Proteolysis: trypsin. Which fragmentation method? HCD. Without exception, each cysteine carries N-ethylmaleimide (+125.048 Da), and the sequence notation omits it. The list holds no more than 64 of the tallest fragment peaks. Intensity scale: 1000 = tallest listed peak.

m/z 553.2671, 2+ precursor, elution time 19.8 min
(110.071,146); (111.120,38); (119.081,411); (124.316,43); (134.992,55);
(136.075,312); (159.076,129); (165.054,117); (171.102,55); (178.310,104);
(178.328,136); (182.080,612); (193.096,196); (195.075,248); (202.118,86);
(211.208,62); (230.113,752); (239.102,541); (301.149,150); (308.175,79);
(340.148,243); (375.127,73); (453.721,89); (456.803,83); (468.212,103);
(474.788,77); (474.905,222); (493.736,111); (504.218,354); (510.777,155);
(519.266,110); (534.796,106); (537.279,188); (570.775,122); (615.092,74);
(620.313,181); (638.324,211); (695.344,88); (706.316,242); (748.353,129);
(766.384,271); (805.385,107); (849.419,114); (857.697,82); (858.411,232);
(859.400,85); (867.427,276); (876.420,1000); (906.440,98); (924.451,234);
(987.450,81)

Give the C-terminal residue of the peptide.
Y, that is, tyrosine.

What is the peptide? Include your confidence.
TQAVHTQTGY
Confidence: firm

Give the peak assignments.
- 110.07: immonium H
- 136.08: immonium Y
- 159.08: int. TG
- 182.08: y1
- 202.12: a2
- 230.11: b2
- 239.10: y2
- 301.15: b3
- 340.15: y3
- 453.72: b9-H2O++
- 468.21: y4
- 493.74: y9-H2O++
- 519.27: b5-H2O
- 537.28: b5
- 620.31: b6-H2O
- 638.32: b6
- 706.32: y6
- 766.38: b7
- 805.39: y7
- 849.42: b8-H2O
- 858.41: y8-H2O
- 859.40: y8-NH3
- 867.43: b8
- 876.42: y8
- 906.44: b9-H2O
- 924.45: b9
- 987.45: y9-NH3